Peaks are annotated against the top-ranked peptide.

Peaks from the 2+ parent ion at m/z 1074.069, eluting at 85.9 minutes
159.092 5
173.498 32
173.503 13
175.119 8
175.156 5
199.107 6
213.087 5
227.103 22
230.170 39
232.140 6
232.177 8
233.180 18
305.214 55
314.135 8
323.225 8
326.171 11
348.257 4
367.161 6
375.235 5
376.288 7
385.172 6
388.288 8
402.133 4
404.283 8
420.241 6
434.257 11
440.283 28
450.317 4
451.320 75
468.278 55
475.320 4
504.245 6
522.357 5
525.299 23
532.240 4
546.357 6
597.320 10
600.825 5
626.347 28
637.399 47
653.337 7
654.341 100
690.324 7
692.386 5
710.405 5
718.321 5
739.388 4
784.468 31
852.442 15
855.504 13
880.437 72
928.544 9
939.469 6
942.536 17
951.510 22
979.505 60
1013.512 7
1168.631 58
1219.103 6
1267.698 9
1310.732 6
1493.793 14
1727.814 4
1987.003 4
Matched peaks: {"y1": 451.320, "y2": 637.399, "y3": 784.468, "y4": 855.504, "y5": 942.536, "y7": 1168.631, "y8": 1267.698, "y10": 1493.793, "b1": 468.278, "b2": 525.299, "b3": 654.341, "b5": 880.437, "b6": 979.505, "a1": 440.283, "a3": 626.347, "a5": 852.442, "a6": 951.510, "int(EP-CO)": 199.107, "int(EP)": 227.103, "int(PES)": 314.135, "int(PEV)": 326.171, "int(PESA)": 385.172, "int(PESAF)": 532.240, "int(PESAFW)": 718.321, "W immonium": 159.092, "tag ion": 305.214}
Interpretation: [TMTpro]-YGEPEVPESAFWK[TMTpro] (confident)
Modified residues: a TMTpro tag on the N-terminus and a TMTpro tag on K13
Elemental formula: C89[13C]14H149N17[15N]4O28
Monoisotopic mass: 2146.1232 Da
Bonds covered: 10 of 12
Measured neutral mass: 2146.123 Da
Order not fixed by the main ion series: P4-E5, P7-E8

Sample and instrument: The sample comes from Rattus norvegicus. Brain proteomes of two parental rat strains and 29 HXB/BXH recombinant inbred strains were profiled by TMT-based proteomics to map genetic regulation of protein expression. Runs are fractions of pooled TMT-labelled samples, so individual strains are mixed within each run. Sample conditions: material: whole brain. The digesting enzyme was trypsin. Tandem mass spectra were obtained on Orbitrap Fusion by means of HCD fragmentation.